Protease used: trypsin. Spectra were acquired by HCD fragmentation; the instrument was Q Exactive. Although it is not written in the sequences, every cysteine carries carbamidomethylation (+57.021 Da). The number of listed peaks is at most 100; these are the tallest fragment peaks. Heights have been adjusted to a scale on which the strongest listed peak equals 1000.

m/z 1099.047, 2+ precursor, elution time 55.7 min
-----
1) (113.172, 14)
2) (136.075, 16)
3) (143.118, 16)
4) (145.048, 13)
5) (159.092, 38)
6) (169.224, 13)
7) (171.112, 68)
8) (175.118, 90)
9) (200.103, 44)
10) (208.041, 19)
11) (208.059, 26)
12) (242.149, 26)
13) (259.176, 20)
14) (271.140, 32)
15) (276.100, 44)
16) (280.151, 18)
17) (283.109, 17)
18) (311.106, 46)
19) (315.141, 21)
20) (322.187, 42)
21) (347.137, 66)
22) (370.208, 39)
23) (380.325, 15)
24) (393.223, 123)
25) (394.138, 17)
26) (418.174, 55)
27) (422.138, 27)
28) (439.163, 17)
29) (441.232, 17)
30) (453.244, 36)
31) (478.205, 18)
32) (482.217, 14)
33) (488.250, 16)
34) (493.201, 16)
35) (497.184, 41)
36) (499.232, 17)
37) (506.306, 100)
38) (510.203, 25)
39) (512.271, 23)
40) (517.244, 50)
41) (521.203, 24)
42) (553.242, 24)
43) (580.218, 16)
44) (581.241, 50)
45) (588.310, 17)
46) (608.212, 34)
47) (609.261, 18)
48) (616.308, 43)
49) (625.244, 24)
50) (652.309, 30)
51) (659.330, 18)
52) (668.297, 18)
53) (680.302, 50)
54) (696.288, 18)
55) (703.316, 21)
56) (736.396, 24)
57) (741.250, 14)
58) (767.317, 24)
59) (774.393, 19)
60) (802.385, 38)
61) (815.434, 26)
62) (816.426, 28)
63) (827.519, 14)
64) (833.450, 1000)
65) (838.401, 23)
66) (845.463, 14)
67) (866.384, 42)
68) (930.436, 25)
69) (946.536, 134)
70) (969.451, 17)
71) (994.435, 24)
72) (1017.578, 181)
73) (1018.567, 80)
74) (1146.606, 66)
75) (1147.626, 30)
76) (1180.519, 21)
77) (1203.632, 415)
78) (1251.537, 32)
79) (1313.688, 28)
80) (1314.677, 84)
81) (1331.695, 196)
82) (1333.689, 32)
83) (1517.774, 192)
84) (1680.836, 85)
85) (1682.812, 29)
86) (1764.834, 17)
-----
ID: VAAQM(+15.99)YWQGEAIPTEIAFR
Match probability: 99%
Other candidates: nothing close
Share of listed intensity explained: 82%
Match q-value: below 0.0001
Precursor neutral mass: 2196.079 Da
Stretches of unproven order: V1-A2, T14-E15
Assignments: 175.118 -> y(1), 322.187 -> y(2), 393.223 -> y(3), 506.306 -> y(4), 736.396 -> y(6), 833.450 -> y(7), 946.536 -> y(8), 1017.578 -> y(9), 1146.606 -> y(10), 1203.632 -> y(11), 1331.695 -> y(12), 1517.774 -> y(13), 1680.836 -> y(14), 171.112 -> b(2), 242.149 -> b(3), 370.208 -> b(4), 517.244 -> b(5), 680.302 -> b(6), 866.384 -> b(7), 994.435 -> b(8), 1180.519 -> b(10), 1251.537 -> b(11), 815.434 -> y(7)-H2O, 816.426 -> y(7)-NH3, 1313.688 -> y(12)-H2O, 1314.677 -> y(12)-NH3, 969.451 -> y(16)-H2O^2, 453.244 -> b(5)-CH4SO, 499.232 -> b(5)-H2O, 616.308 -> b(6)-CH4SO, 802.385 -> b(7)-CH4SO, 143.118 -> a(2), 652.309 -> a(6), 200.103 -> int. AQ, 271.140 -> int. AAQ, 276.100 -> int. QM(+15.99), 283.109 -> int. M(+15.99)Y-CO, 311.106 -> int. M(+15.99)Y, 347.137 -> int. AQM(+15.99), 418.174 -> int. AAQM(+15.99), 439.163 -> int. QM(+15.99)Y, 441.232 -> int. IPTE, 478.205 -> int. YWQ, 497.184 -> int. M(+15.99)YW, 510.203 -> int. AQM(+15.99)Y, 512.271 -> int. PTEIA, 625.244 -> int. QM(+15.99)YW, 136.075 -> imm Y, 159.092 -> imm W